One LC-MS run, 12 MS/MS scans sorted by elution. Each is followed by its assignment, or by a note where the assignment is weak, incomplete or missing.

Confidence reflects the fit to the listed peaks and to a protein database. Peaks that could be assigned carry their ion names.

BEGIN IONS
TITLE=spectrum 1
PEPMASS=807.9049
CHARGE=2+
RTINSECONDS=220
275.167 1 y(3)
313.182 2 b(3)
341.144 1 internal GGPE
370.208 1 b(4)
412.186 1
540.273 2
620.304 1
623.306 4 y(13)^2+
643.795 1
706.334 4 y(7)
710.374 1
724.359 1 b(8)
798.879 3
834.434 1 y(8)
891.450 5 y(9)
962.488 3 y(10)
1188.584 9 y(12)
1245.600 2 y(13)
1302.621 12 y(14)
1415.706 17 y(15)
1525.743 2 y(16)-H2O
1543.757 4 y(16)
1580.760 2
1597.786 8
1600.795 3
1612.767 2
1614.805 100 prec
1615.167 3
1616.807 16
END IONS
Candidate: AQIGGPEAGKSEQSGAK (0.99)
Formula: C66H111N21O26; Calculated mass: 1613.8009 Da; Intensity explained: 80%; Protein: Heat shock protein beta-1 (Hspb1, P14602); Position in protein: 193-209; Observed mass: 1613.795 Da; Order not fixed by the main ion series: P6-E7, S11-S14, G15-K17

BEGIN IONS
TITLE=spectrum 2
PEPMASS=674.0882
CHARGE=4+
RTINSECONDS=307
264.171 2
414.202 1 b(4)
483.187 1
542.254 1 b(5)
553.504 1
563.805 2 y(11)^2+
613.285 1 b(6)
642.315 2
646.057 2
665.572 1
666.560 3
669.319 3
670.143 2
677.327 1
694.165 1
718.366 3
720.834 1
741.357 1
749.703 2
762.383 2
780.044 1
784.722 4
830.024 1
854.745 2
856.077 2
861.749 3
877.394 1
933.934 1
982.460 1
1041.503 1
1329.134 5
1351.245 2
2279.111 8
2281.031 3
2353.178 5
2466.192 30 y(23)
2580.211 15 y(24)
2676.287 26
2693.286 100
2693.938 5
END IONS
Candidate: LNDAQAPKEEDNNKPGKEDGNKPGK (0.90)
Formula: C111H181N35O43; Calculated mass: 2692.3052 Da; Intensity explained: 20%; Protein: Immunoglobulin G-binding protein A (spa, P38507); Position in protein: 320-344; Observed mass: 2692.324 Da; Order not fixed by the main ion series: D3-A4, P7-K14, P15-K25

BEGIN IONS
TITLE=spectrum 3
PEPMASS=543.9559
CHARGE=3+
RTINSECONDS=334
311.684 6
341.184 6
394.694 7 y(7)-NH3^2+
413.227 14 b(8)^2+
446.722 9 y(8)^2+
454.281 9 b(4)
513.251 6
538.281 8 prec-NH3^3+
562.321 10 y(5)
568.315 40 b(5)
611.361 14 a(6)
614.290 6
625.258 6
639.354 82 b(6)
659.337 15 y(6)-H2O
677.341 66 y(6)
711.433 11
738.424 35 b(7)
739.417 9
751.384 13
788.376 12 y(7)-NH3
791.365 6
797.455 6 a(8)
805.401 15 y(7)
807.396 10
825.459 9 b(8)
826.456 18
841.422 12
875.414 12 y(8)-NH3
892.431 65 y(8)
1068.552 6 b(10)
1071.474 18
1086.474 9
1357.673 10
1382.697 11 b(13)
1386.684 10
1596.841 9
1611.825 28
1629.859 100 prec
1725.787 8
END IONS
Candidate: SRPLNAVSQDGKETK (0.99)
Formula: C67H116N22O25; Calculated mass: 1628.8482 Da; Intensity explained: 73%; Observed mass: 1628.846 Da; Order not fixed by the main ion series: S1-L4, G11-E13, T14-K15

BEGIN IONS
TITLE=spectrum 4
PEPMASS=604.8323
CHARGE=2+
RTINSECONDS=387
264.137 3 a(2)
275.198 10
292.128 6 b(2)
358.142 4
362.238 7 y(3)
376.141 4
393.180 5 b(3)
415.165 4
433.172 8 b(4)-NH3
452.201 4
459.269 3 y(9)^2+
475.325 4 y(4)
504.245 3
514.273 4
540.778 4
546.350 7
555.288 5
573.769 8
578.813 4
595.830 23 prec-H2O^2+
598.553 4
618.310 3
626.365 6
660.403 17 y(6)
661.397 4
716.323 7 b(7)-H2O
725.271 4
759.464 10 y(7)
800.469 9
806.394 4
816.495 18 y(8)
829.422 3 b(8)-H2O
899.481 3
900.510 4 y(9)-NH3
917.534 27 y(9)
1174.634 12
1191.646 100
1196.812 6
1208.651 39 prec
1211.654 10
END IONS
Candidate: QYTGVNAISKK (0.99)
Formula: C53H89N15O17; Calculated mass: 1207.6561 Da; Intensity explained: 45%; Protein: Actin-related protein 3 (Actr3, Q99JY9); Position in protein: 255-265; Observed mass: 1207.650 Da; Order not fixed by the main ion series: Q1-Y2, N6-A7, S9-K11

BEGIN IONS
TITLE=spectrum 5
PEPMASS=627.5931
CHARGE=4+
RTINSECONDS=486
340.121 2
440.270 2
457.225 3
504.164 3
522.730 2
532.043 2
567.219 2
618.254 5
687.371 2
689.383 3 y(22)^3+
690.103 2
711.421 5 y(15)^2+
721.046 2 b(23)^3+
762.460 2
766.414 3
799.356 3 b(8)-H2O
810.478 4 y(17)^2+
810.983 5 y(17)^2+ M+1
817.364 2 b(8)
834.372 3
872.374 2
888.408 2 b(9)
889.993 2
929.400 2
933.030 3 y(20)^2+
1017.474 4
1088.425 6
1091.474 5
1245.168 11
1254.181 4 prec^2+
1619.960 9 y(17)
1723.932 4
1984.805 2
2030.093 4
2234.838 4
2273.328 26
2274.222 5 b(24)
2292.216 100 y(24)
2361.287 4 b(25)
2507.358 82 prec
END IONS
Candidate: SKPENSSSAPTGVKPVRPGAAAALSK (0.90)
Formula: C107H183N33O36; Calculated mass: 2506.3503 Da; Intensity explained: 69%; Protein: Cytospin-A (Specc1l, Q2KN98); Position in protein: 26-51; Observed mass: 2506.343 Da; Order not fixed by the main ion series: S1-K2, P3-E4, N5-S6, P10-T11, G12-A23

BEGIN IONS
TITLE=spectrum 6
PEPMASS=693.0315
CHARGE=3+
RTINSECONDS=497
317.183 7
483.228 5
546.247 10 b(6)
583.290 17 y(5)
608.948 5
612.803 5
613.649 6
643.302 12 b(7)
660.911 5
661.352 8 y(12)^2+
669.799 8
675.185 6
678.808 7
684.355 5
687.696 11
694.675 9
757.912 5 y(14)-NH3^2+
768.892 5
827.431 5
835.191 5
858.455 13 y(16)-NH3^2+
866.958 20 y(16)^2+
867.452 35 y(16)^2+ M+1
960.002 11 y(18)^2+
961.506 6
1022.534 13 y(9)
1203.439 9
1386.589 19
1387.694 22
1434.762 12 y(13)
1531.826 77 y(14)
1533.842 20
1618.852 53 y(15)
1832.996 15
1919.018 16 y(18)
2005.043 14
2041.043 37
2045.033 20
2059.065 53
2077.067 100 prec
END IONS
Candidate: ASSVNSPLGNKPQTLSPSHR (0.90)
Formula: C87H145N29O30; Calculated mass: 2076.0712 Da; Intensity explained: 56%; Protein: Zinc finger C2HC domain-containing protein 1A (Zc2hc1a, Q8BJH1); Position in protein: 207-226; Observed mass: 2076.073 Da; Order not fixed by the main ion series: A1-S2, S3-V4, G9-K11, P12-L15, S16-R20

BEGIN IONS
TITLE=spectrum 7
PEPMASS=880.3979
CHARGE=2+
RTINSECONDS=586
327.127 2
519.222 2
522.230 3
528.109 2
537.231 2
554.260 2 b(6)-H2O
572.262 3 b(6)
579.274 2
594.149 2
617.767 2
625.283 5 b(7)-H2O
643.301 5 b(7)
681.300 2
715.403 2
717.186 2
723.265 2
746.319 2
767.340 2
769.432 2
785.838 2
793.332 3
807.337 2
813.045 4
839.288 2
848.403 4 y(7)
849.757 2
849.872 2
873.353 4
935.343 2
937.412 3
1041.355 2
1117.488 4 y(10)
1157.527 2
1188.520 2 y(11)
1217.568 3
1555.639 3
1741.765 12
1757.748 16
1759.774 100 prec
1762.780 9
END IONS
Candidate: QVGEASAPGDC(+57.02)LDSTPR (0.60); or anything else (0.40)
Observed mass: 1758.781 Da

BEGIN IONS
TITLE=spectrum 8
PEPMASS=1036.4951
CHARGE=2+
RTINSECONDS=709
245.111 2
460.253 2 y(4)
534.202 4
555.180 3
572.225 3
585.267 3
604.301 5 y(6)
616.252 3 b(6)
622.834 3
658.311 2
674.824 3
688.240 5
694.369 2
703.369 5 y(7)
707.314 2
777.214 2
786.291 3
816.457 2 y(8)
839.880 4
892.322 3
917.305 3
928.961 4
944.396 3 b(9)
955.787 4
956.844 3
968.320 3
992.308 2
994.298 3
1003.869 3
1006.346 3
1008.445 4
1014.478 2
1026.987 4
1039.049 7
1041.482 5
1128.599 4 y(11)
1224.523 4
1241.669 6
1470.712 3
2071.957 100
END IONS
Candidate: SEGVQDAQEPQSLVGSPSTR (0.90)
Formula: C84H138N26O35; Calculated mass: 2070.9818 Da; Intensity explained: 11%; Protein: Rho guanine nucleotide exchange factor 12 (Arhgef12, F8VQN6); Position in protein: 327-346; Observed mass: 2070.976 Da; Order not fixed by the main ion series: S1-D6, A7-E9, P10-S12, G15-S16, P17-R20

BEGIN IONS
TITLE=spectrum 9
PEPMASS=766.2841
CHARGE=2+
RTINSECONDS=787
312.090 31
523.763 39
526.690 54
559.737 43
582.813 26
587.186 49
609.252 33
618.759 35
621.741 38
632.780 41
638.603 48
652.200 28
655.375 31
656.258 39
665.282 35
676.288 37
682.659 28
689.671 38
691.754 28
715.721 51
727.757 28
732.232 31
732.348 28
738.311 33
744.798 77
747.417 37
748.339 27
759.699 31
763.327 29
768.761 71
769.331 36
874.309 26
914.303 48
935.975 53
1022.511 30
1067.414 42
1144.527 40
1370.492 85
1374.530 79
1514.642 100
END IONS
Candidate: no confident match
Observed mass: 1530.554 Da

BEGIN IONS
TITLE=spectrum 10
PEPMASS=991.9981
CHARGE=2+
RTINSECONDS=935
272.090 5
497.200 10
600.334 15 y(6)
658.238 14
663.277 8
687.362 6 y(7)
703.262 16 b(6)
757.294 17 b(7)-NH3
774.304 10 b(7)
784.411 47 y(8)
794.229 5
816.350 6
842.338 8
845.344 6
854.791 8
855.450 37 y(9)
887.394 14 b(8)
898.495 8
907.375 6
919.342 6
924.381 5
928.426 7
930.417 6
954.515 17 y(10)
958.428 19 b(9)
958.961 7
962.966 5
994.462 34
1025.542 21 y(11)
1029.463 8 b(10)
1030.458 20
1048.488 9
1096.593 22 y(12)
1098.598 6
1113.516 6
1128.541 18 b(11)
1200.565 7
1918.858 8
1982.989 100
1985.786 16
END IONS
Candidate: MDQEQAALAAVAPSPTSAPK (0.90)
Formula: C84H139N23O30S; Calculated mass: 1981.9779 Da; Intensity explained: 45%; Protein: Cytoplasmic polyadenylation element-binding protein 1 (Cpeb1, P70166); Position in protein: 232-251; Observed mass: 1981.982 Da; Order not fixed by the main ion series: M1-A6, P15-K20

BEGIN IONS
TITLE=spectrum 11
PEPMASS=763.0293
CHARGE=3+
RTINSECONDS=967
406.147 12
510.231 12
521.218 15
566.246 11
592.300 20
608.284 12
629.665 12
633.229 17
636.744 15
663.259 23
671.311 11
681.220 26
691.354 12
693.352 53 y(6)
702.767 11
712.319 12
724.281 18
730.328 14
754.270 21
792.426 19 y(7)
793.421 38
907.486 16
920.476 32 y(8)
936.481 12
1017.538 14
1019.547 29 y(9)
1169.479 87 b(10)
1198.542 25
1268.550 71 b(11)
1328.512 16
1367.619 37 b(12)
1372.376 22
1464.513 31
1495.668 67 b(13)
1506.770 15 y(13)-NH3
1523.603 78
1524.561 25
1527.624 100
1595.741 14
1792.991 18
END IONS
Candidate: M(+15.99)DKNASTFEEVVQVPSAYQK (0.90)
Formula: C99H155N25O35S; Calculated mass: 2286.0838 Da; Intensity explained: 38%; Protein: Src substrate cortactin (Cttn, Q60598); Position in protein: 317-336; Observed mass: 2286.066 Da; Order not fixed by the main ion series: M1-E10, P15-K20

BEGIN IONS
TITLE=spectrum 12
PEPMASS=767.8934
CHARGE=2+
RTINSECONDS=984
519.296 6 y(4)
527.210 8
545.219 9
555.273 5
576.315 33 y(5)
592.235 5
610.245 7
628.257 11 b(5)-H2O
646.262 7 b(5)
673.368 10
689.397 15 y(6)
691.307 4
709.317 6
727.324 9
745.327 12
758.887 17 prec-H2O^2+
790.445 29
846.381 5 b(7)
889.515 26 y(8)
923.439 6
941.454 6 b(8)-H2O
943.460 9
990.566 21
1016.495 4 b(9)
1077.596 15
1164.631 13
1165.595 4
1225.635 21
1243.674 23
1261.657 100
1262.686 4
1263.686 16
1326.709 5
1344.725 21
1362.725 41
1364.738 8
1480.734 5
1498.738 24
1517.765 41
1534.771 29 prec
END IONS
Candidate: EERAC(+57.02)ISLGSRTR (0.90)
Formula: C60H107N23O22S; Calculated mass: 1533.7682 Da; Intensity explained: 25%; Protein: Isoform 2 of Heat shock 70 kDa protein 4L (Hspa4l, P48722-2); Position in protein: 13-25; Observed mass: 1533.772 Da; Order not fixed by the main ion series: E1-C5, I6-S7, S10-R13

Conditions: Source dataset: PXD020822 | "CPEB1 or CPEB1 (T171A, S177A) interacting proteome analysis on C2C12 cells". The biological source of the sample is Mus musculus. The study asks whether the RNA-binding protein CPEB1 interacts with the translation machinery and whether this depends on its phosphorylation. C2C12 myoblasts were transfected with mVenus-tagged wild-type CPEB1 or a phospho-dead mutant (T171A, S177A). Lysates were immunoprecipitated with an mVenus antibody or control IgG, and the precipitates were analysed by mass spectrometry to identify interacting proteins. Sample details: strain: C2C12; material: myoblast cells; treatment: mVenus antibody immunoprecipitation; time: 48 hours after transfection; medium: DMEM with 10% fetal bovine serum. Proteolytic enzyme: trypsin. The spectra were recorded on timsTOF Pro.